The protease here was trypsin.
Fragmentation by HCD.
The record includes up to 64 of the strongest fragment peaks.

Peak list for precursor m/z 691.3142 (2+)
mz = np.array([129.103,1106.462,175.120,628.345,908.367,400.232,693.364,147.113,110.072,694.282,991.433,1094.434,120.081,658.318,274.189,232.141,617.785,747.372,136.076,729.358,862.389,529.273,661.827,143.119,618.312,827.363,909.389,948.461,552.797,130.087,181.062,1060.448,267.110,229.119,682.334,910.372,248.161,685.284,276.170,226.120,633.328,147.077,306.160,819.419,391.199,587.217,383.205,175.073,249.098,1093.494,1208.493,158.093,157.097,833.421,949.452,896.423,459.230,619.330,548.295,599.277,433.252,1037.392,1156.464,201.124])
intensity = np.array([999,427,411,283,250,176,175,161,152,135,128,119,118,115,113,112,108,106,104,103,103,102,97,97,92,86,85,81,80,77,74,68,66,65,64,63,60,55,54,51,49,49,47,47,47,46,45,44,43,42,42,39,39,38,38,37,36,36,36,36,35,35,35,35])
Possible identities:
- FKDEDESQEVR, probability 99%
Precursor mass error: -1.4 ppm | Cleavages seen: 8 of 10 | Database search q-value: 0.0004 | Observed mass: 1380.614 Da | Order not shown by the fragments: S7-E9
Fragment assignments:
y9	1106.462
y1	175.120
y8	991.433
imm F	120.081
y2	274.189
y10(2+)	617.785
y6	747.372
y6-H2O	729.358
y7	862.389
y5	618.312
b2	276.170
b3	391.199
y1-NH3	158.093